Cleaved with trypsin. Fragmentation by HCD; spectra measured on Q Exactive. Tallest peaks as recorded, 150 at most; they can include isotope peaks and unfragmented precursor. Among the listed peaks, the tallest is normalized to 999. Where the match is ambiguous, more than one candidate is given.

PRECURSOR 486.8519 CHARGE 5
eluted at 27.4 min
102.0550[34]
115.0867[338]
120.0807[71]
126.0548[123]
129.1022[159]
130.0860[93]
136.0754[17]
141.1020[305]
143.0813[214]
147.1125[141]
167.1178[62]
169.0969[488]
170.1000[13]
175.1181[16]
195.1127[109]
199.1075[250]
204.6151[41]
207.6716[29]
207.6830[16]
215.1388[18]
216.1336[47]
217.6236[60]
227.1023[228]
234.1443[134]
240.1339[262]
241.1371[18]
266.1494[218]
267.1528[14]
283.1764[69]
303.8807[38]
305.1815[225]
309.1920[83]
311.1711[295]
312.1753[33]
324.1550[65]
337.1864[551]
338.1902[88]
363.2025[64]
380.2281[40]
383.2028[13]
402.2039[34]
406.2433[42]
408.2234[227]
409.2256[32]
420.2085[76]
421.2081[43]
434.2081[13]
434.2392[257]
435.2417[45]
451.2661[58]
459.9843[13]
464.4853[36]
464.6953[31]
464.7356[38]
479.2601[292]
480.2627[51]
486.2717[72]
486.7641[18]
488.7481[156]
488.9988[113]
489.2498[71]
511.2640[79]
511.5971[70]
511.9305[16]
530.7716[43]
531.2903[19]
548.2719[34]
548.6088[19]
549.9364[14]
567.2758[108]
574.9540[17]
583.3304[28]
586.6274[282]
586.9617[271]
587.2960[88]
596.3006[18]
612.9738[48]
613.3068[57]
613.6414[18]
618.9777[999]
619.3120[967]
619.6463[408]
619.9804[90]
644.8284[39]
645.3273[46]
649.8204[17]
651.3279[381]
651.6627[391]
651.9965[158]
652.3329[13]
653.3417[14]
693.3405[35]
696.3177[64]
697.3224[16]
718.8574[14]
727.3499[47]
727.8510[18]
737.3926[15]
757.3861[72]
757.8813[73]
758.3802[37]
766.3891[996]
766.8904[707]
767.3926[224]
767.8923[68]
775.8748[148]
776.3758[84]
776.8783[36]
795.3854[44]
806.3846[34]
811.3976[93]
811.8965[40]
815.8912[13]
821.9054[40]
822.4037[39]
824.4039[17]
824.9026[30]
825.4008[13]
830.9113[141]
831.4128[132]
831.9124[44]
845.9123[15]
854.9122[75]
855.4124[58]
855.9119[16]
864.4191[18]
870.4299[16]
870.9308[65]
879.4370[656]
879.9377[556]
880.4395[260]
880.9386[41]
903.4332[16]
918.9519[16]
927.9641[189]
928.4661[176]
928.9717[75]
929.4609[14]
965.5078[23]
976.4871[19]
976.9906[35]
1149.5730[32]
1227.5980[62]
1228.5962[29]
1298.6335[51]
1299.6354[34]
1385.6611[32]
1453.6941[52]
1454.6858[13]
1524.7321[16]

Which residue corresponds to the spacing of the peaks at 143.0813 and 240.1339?
Difference 97.0526, in line with proline (P) (residue mass 97.0528).

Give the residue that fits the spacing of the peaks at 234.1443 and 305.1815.
Gap 71.0372: alanine (A), residue mass 71.0371.

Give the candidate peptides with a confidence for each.
AAPAPAPPPEPERPKEVEFDASK
ID confidence: high
Other candidates: nothing close

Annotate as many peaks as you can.
y16^3: 618.9777
y13^2: 766.3891
y16^3 M+1: 619.3120
y13^2 M+1: 766.8904
y15^2: 879.4370
y15^2 M+1: 879.9377
int. APAP: 337.1864
int. AP: 169.0969
y16^3 M+2: 619.6463
y17^3 M+1: 651.6627
y17^3: 651.3279
a2: 115.0867
int. AP-28: 141.1020
b4: 311.1711
b6: 479.2601
y15^3: 586.6274
y15^3 M+1: 586.9617
b3: 240.1339
y15^2 M+2: 880.4395
int. PAPAP: 434.2392
int. PE-28: 199.1075
int. PE: 227.1023
b5: 408.2234
y3: 305.1815
y13^2 M+2: 767.3926
int. PAP: 266.1494
b2: 143.0813
y16^2: 927.9641
y16^2 M+1: 928.4661
y1-18: 129.1022
y17^3 M+2: 651.9965
y14^2: 830.9113
y1: 147.1125
y2: 234.1443
y14^2 M+1: 831.4128
int. PP: 195.1127
y5: 567.2758
y1-17: 130.0860
y16^3 M+3: 619.9804
int. APAP M+1: 338.1902
y15^3 M+2: 587.2960
y13^3: 511.2640
y4: 420.2085
y16^2 M+2: 928.9717
y13-17^2: 757.8813
y13-18^2: 757.3861
imm. F: 120.0807
y13^3 M+1: 511.5971
a4: 283.1764
y13^2 M+3: 767.8923
int. PPE: 324.1550
y15-17^2: 870.9308
y6: 696.3177
int. PAPP: 363.2025
int. PP-28: 167.1178
a6: 451.2661
b6 M+1: 480.2627
y2-18: 216.1336
y11-17^2 M+1: 645.3273
int. PAPAP M+1: 435.2417
y14^2 M+2: 831.9124
y7: 795.3854
int. PPPE: 421.2081
y15^2 M+3: 880.9386
a5: 380.2281
y14-18^2: 821.9054
y11-17^2: 644.8284
y14-18^2 M+1: 822.4037
y13-17^2 M+1: 758.3802
y17^2 M+1: 976.9906
imm. E: 102.0550
b4 M+1: 312.1753
b5 M+1: 409.2256
y10: 1149.5730
int. PAPAPP: 531.2903
y17^2: 976.4871
b3 M+1: 241.1371
y16-18^2: 918.9519
y6 M+1: 697.3224
y15-18^2: 870.4299
y13^3 M+2: 511.9305
int. PERPKE: 737.3926
int. PAP M+1: 267.1528
y11^2: 653.3417
y17^3 M+3: 652.3329
int. PER: 383.2028
int. AP M+1: 170.1000

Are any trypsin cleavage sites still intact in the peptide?
1, C-terminal to K15.

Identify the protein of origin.
Myosin light chain 3 (MYL3, P08590), residues 19 to 41.

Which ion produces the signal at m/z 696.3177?
Peak at m/z 696.3177, assigned y6: the last 6 residues (EFDASK), charge 1+.

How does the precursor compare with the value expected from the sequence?
From the calculated m/z, 486.8518, an error of +0.2 ppm follows.